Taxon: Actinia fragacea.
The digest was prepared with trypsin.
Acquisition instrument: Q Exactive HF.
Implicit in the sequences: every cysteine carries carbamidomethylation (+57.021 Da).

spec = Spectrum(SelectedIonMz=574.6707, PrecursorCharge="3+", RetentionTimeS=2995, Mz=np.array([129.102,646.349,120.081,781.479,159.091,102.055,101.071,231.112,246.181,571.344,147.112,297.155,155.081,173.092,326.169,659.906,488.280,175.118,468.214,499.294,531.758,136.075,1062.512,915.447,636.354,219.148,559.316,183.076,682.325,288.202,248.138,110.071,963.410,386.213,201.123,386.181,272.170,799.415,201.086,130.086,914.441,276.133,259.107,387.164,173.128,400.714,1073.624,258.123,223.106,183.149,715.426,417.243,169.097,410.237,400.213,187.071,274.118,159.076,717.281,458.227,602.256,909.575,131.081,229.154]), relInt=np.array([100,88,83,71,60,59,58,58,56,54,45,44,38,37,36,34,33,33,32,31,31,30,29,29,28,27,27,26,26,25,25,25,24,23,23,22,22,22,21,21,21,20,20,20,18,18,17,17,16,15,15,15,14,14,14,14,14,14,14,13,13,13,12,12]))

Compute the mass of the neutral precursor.
1720.990 Da, the result of (m/z minus 1.00728) times 3.

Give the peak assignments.
101.071 -> a1 | 120.081 -> Imm-F | 129.102 -> y1-18 | 130.086 -> y1-17 | 147.112 -> y1 | 229.154 -> y2-17 | 246.181 -> y2 | 248.138 -> a2 | 258.123 -> b2-18 | 259.107 -> b2-17 | 276.133 -> b2 | 297.155 -> int(QPA) | 326.169 -> int(PID) | 386.181 -> b3-18 | 387.164 -> b3-17 | 410.237 -> int(PAQL) | 571.344 -> y5 | 659.906 -> y12^2 | 682.325 -> b6-18 | 715.426 -> y13-17^2 | 781.479 -> y7 | 909.575 -> y8

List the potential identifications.
QFQPAQLKPLPIDVK
Reliability: 99%
Competing matches: none
Further peaks fit a co-eluting peptide: EAEGSWFDYHLNPR, 3+, precursor 574.26. Ions: 175.118 -> y1 | 201.086 -> b2 | 272.170 -> y2 | 386.213 -> y3 | 499.294 -> y4 | 636.354 -> y5 | 799.415 -> y6 | 914.441 -> y7